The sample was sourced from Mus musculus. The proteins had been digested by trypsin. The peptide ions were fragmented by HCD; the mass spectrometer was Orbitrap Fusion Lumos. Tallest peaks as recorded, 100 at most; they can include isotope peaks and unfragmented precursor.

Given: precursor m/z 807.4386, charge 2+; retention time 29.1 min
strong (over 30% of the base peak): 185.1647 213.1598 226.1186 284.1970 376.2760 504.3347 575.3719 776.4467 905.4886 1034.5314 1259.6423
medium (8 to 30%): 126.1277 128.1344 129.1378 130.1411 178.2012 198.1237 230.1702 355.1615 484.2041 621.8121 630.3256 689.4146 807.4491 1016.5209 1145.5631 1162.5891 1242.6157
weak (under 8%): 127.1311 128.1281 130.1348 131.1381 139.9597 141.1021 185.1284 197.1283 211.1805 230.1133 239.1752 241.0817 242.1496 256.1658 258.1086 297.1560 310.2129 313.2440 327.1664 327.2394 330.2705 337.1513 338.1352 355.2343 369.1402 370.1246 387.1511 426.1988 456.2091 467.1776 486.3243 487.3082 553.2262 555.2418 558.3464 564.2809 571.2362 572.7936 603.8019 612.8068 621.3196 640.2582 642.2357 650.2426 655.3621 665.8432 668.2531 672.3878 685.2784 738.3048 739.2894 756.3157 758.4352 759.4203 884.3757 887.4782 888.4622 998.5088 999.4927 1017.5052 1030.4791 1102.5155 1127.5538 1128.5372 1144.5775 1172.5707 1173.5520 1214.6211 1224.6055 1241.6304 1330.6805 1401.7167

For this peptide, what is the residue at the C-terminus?
Lysine, written K.

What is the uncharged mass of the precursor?
1612.863 Da, i.e. (m/z − 1.00728) × 2.

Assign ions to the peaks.
reporter	126.1277
reporter	127.1311
reporter	128.1281
reporter	128.1344
reporter	129.1378
reporter	130.1348
reporter	130.1411
reporter	131.1381
int LA	185.1284
a2	185.1647
int PQ-CO	198.1237
b2	213.1598
int PQ	226.1186
int QE-CO	230.1133
intact tag	230.1702
int LAA	256.1658
int QE	258.1086
b3	284.1970
int APQ	297.1560
a4	327.2394
int PQE-H2O	337.1513
int PQE	355.1615
b4	355.2343
int QEE-H2O	369.1402
y1	376.2760
int QEE	387.1511
int APQE	426.1988
int PQEE	484.2041
y2-H2O	486.3243
y2-NH3	487.3082
y2	504.3347
y3-NH3	558.3464
int PQEES	571.2362
y8-H2O++	572.7936
y3	575.3719
y9-H2O++	621.3196
y9-NH3++	621.8121
y9++	630.3256
y10++	665.8432
y4-NH3	672.3878
int PQEESN	685.2784
y4	689.4146
y5-H2O	758.4352
y5-NH3	759.4203
y5	776.4467
y6-H2O	887.4782
y6-NH3	888.4622
y6	905.4886
y7-H2O	1016.5209
y7-NH3	1017.5052
y7	1034.5314
y8-H2O	1144.5775
y8-NH3	1145.5631
y8	1162.5891
y9-H2O	1241.6304
y9-NH3	1242.6157
y9	1259.6423
y10	1330.6805
y11	1401.7167

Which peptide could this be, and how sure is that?
VLAAPQEESNAQK(+229.16), confident

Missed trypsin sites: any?
The peptide contains none.

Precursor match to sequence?
Using the theoretical m/z of 807.4384, one obtains an error of +0.2 ppm.

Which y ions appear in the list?
y1, y2, y3, y4, y5, y6, y7, y8, y9, y10 and y11.

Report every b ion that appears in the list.
b2, b3 and b4.